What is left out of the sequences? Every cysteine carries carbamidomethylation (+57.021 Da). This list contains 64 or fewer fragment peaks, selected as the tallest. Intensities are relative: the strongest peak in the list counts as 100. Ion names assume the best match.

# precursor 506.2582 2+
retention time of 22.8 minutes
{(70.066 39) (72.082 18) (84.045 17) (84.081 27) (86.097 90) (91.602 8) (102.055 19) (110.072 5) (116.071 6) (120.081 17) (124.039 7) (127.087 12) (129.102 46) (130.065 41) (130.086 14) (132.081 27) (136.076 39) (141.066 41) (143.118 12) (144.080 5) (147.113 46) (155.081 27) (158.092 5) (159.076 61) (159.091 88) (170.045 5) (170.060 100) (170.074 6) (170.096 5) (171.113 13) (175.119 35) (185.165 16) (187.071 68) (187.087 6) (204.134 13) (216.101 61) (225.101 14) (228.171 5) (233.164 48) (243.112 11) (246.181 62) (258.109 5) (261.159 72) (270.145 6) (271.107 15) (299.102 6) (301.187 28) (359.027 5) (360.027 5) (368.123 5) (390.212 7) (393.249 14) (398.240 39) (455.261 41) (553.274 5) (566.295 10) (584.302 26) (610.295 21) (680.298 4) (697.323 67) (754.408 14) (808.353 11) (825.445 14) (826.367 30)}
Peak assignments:
147.113 → y1
204.134 → y2
301.187 → y3
398.240 → y4
455.261 → y5
584.302 → y6
754.408 → y8
825.445 → y9
187.071 → b2
258.109 → b3
129.102 → y1-H2O
130.086 → y1-NH3
566.295 → y6-H2O
159.076 → a2
70.066 → imm(P)
84.045 → imm(E-H2O)
84.081 → imm(K-NH3)
86.097 → imm(L/I)
102.055 → imm(E)
Call: GEAGLEGPPGK
Confidence in the match: very high
Modifications: none
Monoisotopic mass: 1010.5033 Da
Explained intensity: 38%
Backbone bonds with an ion: 8 of 10
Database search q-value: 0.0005
Protein: Collagen alpha-1(V) chain (COL5A1, P20908)
Protein's organism: Homo sapiens
Another precursor seems to contribute: WESGYNTR, 2+, precursor 506.73. Ions: y1 175.119, y3 390.212, y4 553.274, y5 610.295, y6 697.323, y7 826.367

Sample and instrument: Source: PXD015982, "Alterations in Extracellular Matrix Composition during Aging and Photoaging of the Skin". The sample was prepared from Homo sapiens. For digestion, trypsin was used. Instrument | LTQ Orbitrap Velos.